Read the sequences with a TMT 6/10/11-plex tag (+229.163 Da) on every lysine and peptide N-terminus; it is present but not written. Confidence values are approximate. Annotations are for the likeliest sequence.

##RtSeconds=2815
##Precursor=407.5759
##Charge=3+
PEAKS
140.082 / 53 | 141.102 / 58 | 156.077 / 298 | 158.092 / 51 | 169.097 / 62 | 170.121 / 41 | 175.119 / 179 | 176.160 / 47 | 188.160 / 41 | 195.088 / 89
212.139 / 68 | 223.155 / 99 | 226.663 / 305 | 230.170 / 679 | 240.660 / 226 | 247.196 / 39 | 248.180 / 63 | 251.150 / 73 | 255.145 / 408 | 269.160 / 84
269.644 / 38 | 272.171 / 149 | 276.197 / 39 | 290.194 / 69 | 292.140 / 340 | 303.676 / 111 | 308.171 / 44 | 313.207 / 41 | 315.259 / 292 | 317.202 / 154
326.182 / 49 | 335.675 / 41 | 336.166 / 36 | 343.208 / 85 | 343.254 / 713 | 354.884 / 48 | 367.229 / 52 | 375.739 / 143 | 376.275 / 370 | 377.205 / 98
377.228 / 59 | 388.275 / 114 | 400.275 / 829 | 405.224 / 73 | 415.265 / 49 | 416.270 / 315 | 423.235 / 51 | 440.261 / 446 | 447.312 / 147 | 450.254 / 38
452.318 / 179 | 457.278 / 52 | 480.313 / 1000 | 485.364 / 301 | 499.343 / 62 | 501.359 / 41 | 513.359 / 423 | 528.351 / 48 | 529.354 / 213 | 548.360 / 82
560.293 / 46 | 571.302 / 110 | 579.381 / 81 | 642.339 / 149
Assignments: 175.119 [y1 +R], 272.171 [y2 +P], 343.208 [y3 +A], 440.261 [y4 +P], 571.302 [y5 +M], 642.339 [y6 +A], 343.254 [b1 +L], 480.313 [b2 +H], 240.660 [b2^2+], 579.381 [b3 +V], 290.194 [b3^2+], 158.092 [y1-NH3], 255.145 [y2-NH3], 326.182 [y3-NH3], 423.235 [y4-NH3], 315.259 [a1], 452.318 [a2], 308.171 [internal HVA], 230.170 [tag ion]
Best match: LHVAMPAPR
P(correct): 99%
Calculated mass: 1219.7062 Da
Precursor error: -0.3 ppm
Bond coverage: 8 of 8
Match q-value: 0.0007
Stretches of unproven order: none

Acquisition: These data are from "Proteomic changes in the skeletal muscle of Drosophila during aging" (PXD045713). The biological material was derived from Drosophila melanogaster. Sample details: run type: fraction series; strain: w1118; material: thorax (skeletal muscle), male; mixed conditions: age 1 week and 8 weeks; fraction: 7. Enzymatic digestion was performed using trypsin. Note that the data were acquired on Orbitrap Fusion with HCD fragmentation.